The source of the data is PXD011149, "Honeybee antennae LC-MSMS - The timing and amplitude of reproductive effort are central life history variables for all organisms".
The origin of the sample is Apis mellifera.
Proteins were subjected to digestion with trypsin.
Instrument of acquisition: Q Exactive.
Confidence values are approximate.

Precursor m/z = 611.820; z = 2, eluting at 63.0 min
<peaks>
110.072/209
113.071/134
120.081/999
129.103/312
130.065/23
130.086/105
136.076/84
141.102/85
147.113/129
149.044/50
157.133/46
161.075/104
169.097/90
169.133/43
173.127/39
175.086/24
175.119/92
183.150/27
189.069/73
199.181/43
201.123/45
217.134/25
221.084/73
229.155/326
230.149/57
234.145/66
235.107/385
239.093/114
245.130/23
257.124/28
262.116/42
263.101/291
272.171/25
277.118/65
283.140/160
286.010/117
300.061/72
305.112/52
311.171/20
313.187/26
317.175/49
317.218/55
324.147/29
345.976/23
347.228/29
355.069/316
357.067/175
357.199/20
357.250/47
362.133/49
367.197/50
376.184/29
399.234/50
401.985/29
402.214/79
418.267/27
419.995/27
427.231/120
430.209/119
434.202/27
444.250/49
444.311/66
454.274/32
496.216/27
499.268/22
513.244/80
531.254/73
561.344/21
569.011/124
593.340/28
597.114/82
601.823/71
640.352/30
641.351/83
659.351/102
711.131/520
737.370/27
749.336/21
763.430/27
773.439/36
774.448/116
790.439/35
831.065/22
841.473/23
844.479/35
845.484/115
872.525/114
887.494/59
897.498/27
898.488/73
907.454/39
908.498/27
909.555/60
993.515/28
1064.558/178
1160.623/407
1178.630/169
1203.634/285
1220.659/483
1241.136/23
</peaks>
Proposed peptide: GMFPANFTKPL
Estimated confidence: 0.90
Theoretical neutral mass: 1221.6216 Da | Intensity explained: 17% | Backbone bonds with an ion: 5 of 10 | Source protein: Amphiphysin isoform X1 (LOC409851, A0A7M7MKS6) | Order not fixed by the main ion series: G1-M2, A5-T8, P10-L11
Assignments: 120.081 is imm F, 161.075 is a2, 189.069 is b2, 229.155 is y2, 357.250 is y3, 444.250 is y8^2+, 790.439 is y7, 887.494 is y8